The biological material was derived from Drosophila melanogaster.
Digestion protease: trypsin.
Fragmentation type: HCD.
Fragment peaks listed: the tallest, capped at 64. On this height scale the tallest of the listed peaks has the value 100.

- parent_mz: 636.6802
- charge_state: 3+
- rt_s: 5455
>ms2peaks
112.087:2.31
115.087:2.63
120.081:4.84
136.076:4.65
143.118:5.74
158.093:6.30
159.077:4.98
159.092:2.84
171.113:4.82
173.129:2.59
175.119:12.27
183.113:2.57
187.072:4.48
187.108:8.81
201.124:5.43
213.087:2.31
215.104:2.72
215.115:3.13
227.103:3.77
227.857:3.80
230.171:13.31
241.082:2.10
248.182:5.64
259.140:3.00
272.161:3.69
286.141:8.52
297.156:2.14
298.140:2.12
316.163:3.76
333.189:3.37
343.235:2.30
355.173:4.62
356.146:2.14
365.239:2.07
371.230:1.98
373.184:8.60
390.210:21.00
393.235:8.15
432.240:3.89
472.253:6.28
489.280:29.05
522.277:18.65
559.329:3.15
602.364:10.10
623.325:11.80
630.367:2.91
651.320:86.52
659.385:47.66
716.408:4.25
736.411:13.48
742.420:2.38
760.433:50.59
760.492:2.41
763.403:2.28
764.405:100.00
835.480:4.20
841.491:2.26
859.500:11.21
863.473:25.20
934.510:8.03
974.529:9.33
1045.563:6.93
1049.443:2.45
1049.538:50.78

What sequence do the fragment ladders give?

In neutral form, the 3+ precursor at m/z 636.6802 has a mass of 1907.019 Da.

Here is the y series, read from the C-terminus and starting from water plus a proton (19.018):
y1 175.119: +156.101 = R
y3 333.189: +158.070 = a gap (could be A + S, or G + T, in either order)
y4 390.210: +57.021 = G
y5 489.280: +99.070 = V
y6 602.364: +113.084 = L/I
y7 659.385: +57.021 = G
y8 760.433: +101.048 = T
y9 859.500: +99.067 = V
y10 974.529: +115.029 = D
y11 1045.563: +71.034 = A
Whole peptide (MH+) minus the last y ion: 862.46 = a gap (residues unknown)

b ions, from the N-terminus, starting at a proton (1.007):
b1 393.235: +392.228 = Y with the terminal +229.16
b2 522.277: +129.042 = E
b3 651.320: +129.043 = E
b4 764.405: +113.085 = L/I
b5 863.473: +99.068 = V
b6 934.510: +71.037 = A
b7 1049.538: +115.028 = D

That gives [TMT6plex]-YEELVADVTGLVG<gap 158.070>R; these steps do not settle the rest. Leu and Ile weigh the same, so both are written L.

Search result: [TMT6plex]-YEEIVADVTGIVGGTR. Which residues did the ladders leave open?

- GT: calculated 158.069, observed 158.070
Peptide mass: 1907.020 Da (calculated).

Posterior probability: 0.99
Fragment assignments: y1 (175.119) | y3 (333.189) | y4 (390.210) | y5 (489.280) | y6 (602.364) | y7 (659.385) | y8 (760.433) | y9 (859.500) | y10 (974.529) | y11 (1045.563) | b1 (393.235) | b2 (522.277) | b3 (651.320) | b4 (764.405) | b5 (863.473) | b6 (934.510) | b7 (1049.538) | y1-NH3 (158.093) | y2-NH3 (259.140) | y3-NH3 (316.163) | y4-NH3 (373.184) | y5-NH3 (472.253) | y8-H2O (742.420) | y9-H2O (841.491) | a1 (365.239) | a3 (623.325) | a4 (736.411) | a5 (835.480) | int(VA-CO) (143.118) | int(TG) (159.077) | int(VA) (171.113) | int(VT-CO) (173.129) | int(VT-H2O) (183.113) | int(AD) (187.072) | int(DV-CO) (187.108) | int(VT) (201.124) | int(DV) (215.104) | int(TGI) (272.161) | int(VAD) (286.141) | int(VTGI) (371.230) | R-NH3 immonium (112.087) | Y immonium (136.076) | cleaved tag (230.171)